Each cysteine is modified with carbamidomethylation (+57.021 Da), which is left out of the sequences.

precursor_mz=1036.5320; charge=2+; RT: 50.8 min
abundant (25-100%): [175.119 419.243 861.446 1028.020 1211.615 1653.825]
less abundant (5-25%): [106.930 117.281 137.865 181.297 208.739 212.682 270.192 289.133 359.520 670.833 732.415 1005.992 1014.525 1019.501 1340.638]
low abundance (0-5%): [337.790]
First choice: RLQQTQNQVDEVVDIMR
Confidence in the match: fairly high, 90%
Alternatives: nothing close
Molecular formula: C85H146N28O30S; Theoretical neutral mass: 2071.0480 Da; Error: +0.7 ppm; Intensity explained: 86%; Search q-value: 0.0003; Species: Homo sapiens; Observed mass: 2071.049 Da
Marked peaks: y(1) = 175.12, y(3) = 419.24, y(6) = 732.42, y(7) = 861.45, b(2) = 270.19, b(10) = 1211.62, b(11) = 1340.64, b(11)²⁺ = 670.83, b(14) = 1653.83, y(2)-NH3 = 289.13, precursor-NH3²⁺ = 1028.02

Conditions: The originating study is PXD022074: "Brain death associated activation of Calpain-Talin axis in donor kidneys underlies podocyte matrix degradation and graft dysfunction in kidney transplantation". Taxon: Homo sapiens. The sample: run type: fraction series; material: kidney cortex biopsy, pooled; fraction: gel slice 23. Protease for the digest: trypsin. Spectra were acquired on Q Exactive HF.